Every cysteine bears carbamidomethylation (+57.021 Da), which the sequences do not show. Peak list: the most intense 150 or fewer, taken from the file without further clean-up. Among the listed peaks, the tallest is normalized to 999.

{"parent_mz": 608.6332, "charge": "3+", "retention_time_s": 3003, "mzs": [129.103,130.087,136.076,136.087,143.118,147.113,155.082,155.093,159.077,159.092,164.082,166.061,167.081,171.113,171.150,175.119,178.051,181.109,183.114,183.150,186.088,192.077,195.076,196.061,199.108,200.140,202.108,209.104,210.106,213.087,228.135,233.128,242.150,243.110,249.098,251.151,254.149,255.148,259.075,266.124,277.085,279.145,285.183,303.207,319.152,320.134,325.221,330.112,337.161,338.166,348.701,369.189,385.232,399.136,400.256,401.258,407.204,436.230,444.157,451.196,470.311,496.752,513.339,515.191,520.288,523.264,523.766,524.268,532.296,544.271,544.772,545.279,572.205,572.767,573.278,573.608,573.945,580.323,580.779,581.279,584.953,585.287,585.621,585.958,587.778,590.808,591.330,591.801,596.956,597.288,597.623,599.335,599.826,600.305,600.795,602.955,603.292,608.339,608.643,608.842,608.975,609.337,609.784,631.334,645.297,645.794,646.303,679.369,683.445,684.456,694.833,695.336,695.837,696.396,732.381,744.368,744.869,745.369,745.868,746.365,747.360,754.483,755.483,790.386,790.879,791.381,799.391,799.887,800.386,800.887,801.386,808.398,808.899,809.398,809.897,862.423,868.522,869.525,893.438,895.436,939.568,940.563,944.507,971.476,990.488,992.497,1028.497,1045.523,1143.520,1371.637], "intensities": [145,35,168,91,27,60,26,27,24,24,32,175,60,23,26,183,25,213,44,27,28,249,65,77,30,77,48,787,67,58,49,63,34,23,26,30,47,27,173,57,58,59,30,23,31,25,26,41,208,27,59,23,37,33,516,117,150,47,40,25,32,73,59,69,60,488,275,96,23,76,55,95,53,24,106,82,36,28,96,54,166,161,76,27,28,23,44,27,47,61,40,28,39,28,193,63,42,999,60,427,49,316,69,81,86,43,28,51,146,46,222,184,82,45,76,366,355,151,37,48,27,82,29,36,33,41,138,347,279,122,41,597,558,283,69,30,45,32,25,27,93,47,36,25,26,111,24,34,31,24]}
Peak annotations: y1 +R = 175.12 | y5 = 696.40 | y5++ = 348.70 | y8 +GYE = 1045.52 | y8++ = 523.26 | y9++ +D = 580.78 | y10++ +E = 645.30 | y11++ +V = 694.83 | y12++ +V = 744.37 | y13++ +Q = 808.40 | y14+++ +H = 584.95 | b2 +AH = 209.10 | b3 +Q = 337.16 | b4 +V = 436.23 | y3-NH3 = 385.23 | y4-NH3 = 532.30 | y5-NH3 = 679.37 | y7-NH3 = 971.48 | y8-NH3 = 1028.50 | y9-NH3 = 1143.52 | y11-NH3 = 1371.64 | y13-H2O++ = 799.39 | y13-NH3++ = 799.89 | b3-H2O = 319.15 | b3-NH3 = 320.13 | a2 = 181.11 | precursor-NH3+++ = 602.96 | int QV-CO = 200.14 | int QV = 228.14 | int HQ = 266.12 | imm. Y = 136.08 | b2 isotope = 210.11 | b3 isotope = 338.17 | y8++ isotope = 523.77 | y8++ 2nd isotope = 524.27 | y9++ isotope = 581.28 | y14+++ isotope = 585.29 | y14+++ 2nd isotope = 585.62 | y14+++ 3rd isotope = 585.96 | precursor-NH3+++ isotope = 603.29 | y10++ isotope = 645.79 | y11++ isotope = 695.34 | y11++ 2nd isotope = 695.84 | y12++ isotope = 744.87 | y12++ 2nd isotope = 745.37 | y12++ 3rd isotope = 745.87 | y13-NH3++ isotope = 800.39 | y13-NH3++ 2nd isotope = 800.89 | y13-NH3++ 3rd isotope = 801.39 | y13++ isotope = 808.90 | y13++ 2nd isotope = 809.40 | y13++ 3rd isotope = 809.90
Best candidate: AHQVVEDGYEFFARR
Confidence in the match: 99%
Monoisotopic mass: 1822.8751 Da; Precursor error: +1.5 ppm; Share of listed intensity explained: 51%; Cleavages seen: 9 of 14; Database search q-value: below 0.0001; Stretches of unproven order: G8-E10, F11-R14

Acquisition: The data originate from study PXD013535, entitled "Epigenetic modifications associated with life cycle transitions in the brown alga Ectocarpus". Biological source: Ectocarpus siliculosus. Sample conditions: strain: Ec32; material: histones from isolated nuclei; extract: acid-extracted histones, SDS-PAGE gel band, protease digest. The proteins had been digested by trypsin. MS2 spectra: HCD, acquired on Q Exactive HF-X.